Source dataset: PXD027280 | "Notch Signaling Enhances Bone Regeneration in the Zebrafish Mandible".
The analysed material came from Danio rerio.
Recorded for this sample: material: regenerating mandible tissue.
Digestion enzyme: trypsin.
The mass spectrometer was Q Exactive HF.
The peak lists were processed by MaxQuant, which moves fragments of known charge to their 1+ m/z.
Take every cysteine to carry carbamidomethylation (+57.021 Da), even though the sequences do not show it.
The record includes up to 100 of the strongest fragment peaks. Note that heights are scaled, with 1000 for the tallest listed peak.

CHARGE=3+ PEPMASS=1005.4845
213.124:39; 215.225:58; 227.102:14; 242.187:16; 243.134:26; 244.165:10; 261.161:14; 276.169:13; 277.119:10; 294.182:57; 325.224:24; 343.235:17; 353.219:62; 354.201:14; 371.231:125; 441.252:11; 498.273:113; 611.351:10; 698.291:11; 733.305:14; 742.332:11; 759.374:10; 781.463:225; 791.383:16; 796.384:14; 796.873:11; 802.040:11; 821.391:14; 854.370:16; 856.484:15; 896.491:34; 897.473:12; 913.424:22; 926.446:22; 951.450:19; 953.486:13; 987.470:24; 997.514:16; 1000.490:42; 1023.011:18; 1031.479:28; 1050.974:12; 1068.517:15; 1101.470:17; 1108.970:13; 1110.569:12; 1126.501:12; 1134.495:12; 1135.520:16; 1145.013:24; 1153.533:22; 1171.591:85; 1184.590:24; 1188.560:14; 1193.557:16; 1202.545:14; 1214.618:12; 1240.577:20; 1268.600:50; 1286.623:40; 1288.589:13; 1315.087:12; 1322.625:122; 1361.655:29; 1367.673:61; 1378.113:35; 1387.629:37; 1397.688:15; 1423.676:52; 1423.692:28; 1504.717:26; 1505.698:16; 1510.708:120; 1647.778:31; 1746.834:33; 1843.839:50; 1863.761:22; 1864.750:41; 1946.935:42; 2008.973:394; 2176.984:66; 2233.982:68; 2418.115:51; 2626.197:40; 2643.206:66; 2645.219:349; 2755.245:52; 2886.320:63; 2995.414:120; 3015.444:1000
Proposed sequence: KIEPELQDDAEVHSHDSSTN[Deamidated]GLIGFFK
Probability correct: 99%
PTMs: deamidation on N20 | Molecular formula: C132H200N34O47 | Share of listed intensity explained: 40% | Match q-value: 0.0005 | Source protein: Glucose-6-phosphate isomerase (gpia, A0A8M1PDD1) | Location: 523-549 | Protein's organism: Danio rerio | Residues whose order the peaks leave open: P4-E5, L6-Q7, A10-E11, S17-T19, G21-L22, F26-K27
Fragment ions:
  242.187 b2+
  276.169 y2-H2O+
  294.182 y2+
  343.235 a3+
  353.219 b3-H2O+
  354.201 b3-NH3+
  371.231 b3+
  441.252 y3+
  498.273 y4+
  611.351 y5+
  781.463 y7+
  796.384 b14++
  896.491 y8+
  913.424 b16-H2O++
  953.486 b8+
  1031.479 y19++
  1050.974 b19-H2O++
  1068.517 b9+
  1108.970 b20-NH3++
  1171.591 y11+
  1193.557 b22-H2O++
  1202.545 b22++
  1268.600 b11+
  1286.623 y12+
  1322.625 y24++
  1367.673 b12+
  1378.113 y25-H2O++
  1423.692 y13+
  1504.717 b13+
  1510.708 y14+
  1647.778 y15+
  1746.834 y16+
  1843.839 b16+
  1946.935 y18+
  2176.984 y20+
  2233.982 b20+
  2418.115 y22+
  2626.197 y24-H2O+
  2755.245 y25-H2O+
  2886.320 y26+